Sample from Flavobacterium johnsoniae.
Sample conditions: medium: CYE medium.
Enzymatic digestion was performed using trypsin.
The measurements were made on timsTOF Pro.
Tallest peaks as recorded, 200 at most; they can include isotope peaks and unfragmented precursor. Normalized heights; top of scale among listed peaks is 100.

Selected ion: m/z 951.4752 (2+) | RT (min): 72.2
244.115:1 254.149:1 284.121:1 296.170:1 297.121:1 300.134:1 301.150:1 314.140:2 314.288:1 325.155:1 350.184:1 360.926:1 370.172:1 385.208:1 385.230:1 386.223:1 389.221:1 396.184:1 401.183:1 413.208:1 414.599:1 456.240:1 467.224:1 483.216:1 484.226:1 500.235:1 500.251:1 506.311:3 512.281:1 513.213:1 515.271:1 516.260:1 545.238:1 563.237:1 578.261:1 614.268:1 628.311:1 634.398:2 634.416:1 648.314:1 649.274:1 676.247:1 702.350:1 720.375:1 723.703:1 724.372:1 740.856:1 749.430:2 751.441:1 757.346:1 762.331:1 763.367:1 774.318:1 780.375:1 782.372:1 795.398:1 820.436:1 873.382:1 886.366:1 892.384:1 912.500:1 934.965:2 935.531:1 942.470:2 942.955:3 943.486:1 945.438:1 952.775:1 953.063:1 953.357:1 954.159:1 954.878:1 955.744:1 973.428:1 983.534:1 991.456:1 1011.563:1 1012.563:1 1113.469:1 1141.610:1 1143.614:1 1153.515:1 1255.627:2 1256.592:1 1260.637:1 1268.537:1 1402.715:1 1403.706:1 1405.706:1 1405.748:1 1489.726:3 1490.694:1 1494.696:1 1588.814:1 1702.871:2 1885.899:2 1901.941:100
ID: AQNVSFDEVYDKFALR
Confidence: secure
Precursor error: +2.1 ppm
Share of listed intensity explained: 77%
Cleavages seen: 11 of 15
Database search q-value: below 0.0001
Observed mass: 1900.936 Da
Assignments:
mz,ion
297.121,b3-NH3
314.140,b3
396.184,b4-NH3
413.208,b4
483.216,b5-NH3
500.251,b5
506.311,y4
628.311,y10^2+
634.398,y5
749.430,y6
762.331,b7
873.382,b8-H2O
912.500,y7
942.470,prec-H2O^2+
942.955,prec-NH3^2+
973.428,b9-NH3
1011.563,y8
1012.563,y8 13C
1153.515,b10
1255.627,y10
1268.537,b11
1402.715,y11
1489.726,y12
1588.814,y13
1702.871,y14
1901.941,prec